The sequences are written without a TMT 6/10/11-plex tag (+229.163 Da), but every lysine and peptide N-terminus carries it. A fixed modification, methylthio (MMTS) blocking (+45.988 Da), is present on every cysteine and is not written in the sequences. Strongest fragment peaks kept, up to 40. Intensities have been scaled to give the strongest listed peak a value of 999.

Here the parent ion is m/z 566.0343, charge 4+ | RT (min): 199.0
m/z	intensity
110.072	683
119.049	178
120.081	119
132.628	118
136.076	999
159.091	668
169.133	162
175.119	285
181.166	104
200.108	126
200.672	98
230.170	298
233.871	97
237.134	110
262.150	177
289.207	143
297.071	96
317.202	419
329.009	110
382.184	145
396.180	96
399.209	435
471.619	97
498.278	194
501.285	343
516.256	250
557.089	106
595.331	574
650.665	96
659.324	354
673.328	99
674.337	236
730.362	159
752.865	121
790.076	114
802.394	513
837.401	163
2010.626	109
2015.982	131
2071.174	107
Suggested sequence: SPSWDPFRDWYPVHSR (very high)
Backbone bonds with an ion: 9 of 15; Source protein: Heat shock protein beta-1 (HSPB1, G1T3V2); Location: 13-28; Residues the ladder does not order: P2-S3, W4-D5, P6-D9, W10-Y11
Assignments:
imm H: 110.072
imm F: 120.081
imm Y: 136.076
imm W: 159.091
y1: 175.119
y3++: 200.108
whole tag: 230.170
VH internal: 237.134
y2: 262.150
a1: 289.207
b1: 317.202
y3-NH3: 382.184
y3: 399.209
y4: 498.278
b3: 501.285
DPFR internal: 516.256
y5: 595.331
b9++: 659.324
y10-NH3++: 673.328
y11++: 730.362
b5: 802.394

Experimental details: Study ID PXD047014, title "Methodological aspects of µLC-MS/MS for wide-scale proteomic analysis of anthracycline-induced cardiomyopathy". Organism(s): Oryctolagus cuniculus. The study tests whether microflow LC-MS/MS can replace nanoflow LC-MS/MS for deep TMT-based proteomics, applied to rabbit left ventricular myocardium from severe daunorubicin-induced cardiomyopathy. Three daunorubicin-treated and three saline control rabbits were TMT-labelled, pooled, and analysed after 1D or 2D (high-pH fractionation) separation. Recorded for this sample: strain: New Zealand White; material: left ventricular myocardium; tmt channels: daunorubicin-treated and saline control, 3 animals each. Proteins were subjected to digestion with trypsin. The instrument was Q Exactive, and the fragmentation method was HCD.